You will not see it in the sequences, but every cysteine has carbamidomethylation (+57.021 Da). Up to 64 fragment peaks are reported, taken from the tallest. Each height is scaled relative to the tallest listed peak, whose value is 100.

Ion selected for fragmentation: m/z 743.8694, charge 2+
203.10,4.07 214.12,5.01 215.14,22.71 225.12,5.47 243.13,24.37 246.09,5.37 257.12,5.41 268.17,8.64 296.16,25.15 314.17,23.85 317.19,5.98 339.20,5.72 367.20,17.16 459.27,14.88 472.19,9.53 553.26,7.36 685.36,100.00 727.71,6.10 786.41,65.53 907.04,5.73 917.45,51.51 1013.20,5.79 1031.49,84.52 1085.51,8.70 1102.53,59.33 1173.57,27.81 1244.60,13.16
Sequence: ELAAANMTPEAAAAR, probability 99%
Formula: C61H103N19O22S; Theoretical neutral mass: 1485.7246 Da; Explained intensity: 93%; Cleavages seen: 9 of 14; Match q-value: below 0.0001; Source protein: Elongation factor G, mitochondrial (MEF1, G0SBX5); Location: 571-585; Taxon: Chaetomium thermophilum; Order not fixed by the main ion series: E1-L2, P9-E10, A13-R15
Assigned peaks:
m/z 214.12: internal AAA
m/z 215.14: a2+
m/z 225.12: b2-H2O+
m/z 243.13: b2+
m/z 246.09: internal NM
m/z 257.12: internal AAN
m/z 296.16: b3-H2O+
m/z 314.17: b3+
m/z 317.19: y3+
m/z 367.20: b4-H2O+
m/z 459.27: y5+
m/z 553.26: b6-NH3+
m/z 685.36: y7+
m/z 786.41: y8+
m/z 917.45: y9+
m/z 1031.49: y10+
m/z 1085.51: y11-NH3+
m/z 1102.53: y11+
m/z 1173.57: y12+
m/z 1244.60: y13+

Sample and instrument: Sample: Thermochaetoides thermophila. Digested with trypsin. Instrument: Orbitrap Fusion Lumos (fragmentation by HCD).